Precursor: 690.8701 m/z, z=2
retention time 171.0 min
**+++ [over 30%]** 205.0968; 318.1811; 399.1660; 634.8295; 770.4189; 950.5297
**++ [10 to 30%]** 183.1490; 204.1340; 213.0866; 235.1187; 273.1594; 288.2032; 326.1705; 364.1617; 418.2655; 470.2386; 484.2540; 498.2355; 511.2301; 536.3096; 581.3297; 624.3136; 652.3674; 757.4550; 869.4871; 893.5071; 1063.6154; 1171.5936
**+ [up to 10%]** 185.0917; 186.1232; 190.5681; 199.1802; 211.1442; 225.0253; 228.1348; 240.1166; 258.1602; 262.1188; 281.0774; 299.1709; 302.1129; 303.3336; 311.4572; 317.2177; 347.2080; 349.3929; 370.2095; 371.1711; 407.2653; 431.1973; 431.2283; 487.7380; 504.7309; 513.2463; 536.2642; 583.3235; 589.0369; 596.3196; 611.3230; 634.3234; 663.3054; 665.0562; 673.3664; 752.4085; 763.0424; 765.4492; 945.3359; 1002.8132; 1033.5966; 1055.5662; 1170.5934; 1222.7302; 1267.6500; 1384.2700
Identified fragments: 770.4189 -> y6; 399.1660 -> int(PDW); 183.1490 -> a2; 624.3136 -> int(PHEFL); 511.2301 -> int(PHEF); 536.3096 -> y4; 869.4871 -> y7; 326.1705 -> b3; 364.1617 -> int(PHE); 498.2355 -> int(PDWV); 1055.5662 -> y8; 211.1442 -> b2; 1170.5934 -> y9; 752.4085 -> y6-18; 407.2653 -> y3; 634.3234 -> y10^2+; 1267.6500 -> y10; 673.3664 -> y5; 583.3235 -> a5; 487.7380 -> b8^2+; 611.3230 -> b5
Match: LPDWVPHEFLK, very strong
PTMs: none; Molecular formula: C68H97N15O16; Monoisotopic mass: 1379.7238 Da; Error: +1.4 ppm; Share of listed intensity explained: 36%; From protein: Sulfide-quinone reductase, putative (CT0876, Q8KE17); Taxon: Chlorobaculum tepidum; Observed mass: 1379.726 Da; Specificity: one end was not made by the enzyme; Order not fixed by the main ion series: F9-K11

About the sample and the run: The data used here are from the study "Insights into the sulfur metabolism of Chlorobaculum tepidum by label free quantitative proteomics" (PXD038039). Sample source (organism): Chlorobaculum tepidum TLS. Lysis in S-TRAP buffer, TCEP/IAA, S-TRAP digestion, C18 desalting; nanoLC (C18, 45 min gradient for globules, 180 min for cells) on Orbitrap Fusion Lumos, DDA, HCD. Proteins were cut into peptides with trypsin. Fragmentation by HCD.